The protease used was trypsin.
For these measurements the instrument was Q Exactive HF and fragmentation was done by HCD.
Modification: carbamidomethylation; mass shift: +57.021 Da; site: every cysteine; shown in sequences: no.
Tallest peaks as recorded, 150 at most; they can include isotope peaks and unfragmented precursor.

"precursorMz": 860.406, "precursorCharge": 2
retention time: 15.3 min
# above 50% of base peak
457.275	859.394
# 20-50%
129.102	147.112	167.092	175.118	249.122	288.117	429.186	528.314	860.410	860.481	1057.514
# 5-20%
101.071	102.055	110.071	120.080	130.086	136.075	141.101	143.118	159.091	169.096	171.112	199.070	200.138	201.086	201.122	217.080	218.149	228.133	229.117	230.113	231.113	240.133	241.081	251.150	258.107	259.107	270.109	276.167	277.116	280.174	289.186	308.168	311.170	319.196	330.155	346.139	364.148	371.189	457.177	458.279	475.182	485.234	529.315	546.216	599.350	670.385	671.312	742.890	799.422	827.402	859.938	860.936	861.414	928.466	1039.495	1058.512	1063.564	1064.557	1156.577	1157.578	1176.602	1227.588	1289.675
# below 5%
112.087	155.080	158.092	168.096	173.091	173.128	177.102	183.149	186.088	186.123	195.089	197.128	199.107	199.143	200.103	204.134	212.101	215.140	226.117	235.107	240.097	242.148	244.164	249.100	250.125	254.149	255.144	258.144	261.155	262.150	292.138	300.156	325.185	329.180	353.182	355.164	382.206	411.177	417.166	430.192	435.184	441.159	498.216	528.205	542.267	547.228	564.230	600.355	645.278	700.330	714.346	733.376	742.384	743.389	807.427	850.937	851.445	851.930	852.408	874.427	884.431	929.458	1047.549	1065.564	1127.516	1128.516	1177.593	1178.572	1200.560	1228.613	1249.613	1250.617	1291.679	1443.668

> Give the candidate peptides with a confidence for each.
#1 EFSEAVEEEAAAPAAAK (confidence 99%)

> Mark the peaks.
457.275 y(5) | 860.410 parent^2+ | 129.102 y(1)-H2O | 288.117 internal SEA | 1057.514 y(11) | 249.122 a(2) | 147.112 y(1) | 528.314 y(6) | 218.149 y(2) | 120.080 immonium F | 1156.577 y(12) | 311.170 internal AAAP | 346.139 b(3)-H2O | 928.466 y(10) | 240.133 internal AAP | 102.055 a(1) | 130.086 y(1)-NH3 | 599.350 y(7) | 670.385 y(8) | 1058.512 y(11) isotope | 546.216 b(5)-H2O | 277.116 b(2) | 458.279 y(5) isotope | 289.186 y(3) | 799.422 y(9) | 475.182 b(4)-H2O | 259.107 b(2)-H2O | 364.148 b(3) | 201.122 y(2)-NH3 | 200.138 y(2)-H2O | 1157.578 y(12) isotope | 1039.495 y(11)-H2O | 270.109 internal SEA-H2O | 529.315 y(6) isotope | 300.156 internal EAV | 564.230 b(5) | 435.184 internal FSEA | 645.278 b(6)-H2O | 250.125 a(2) isotope | 600.355 y(7) isotope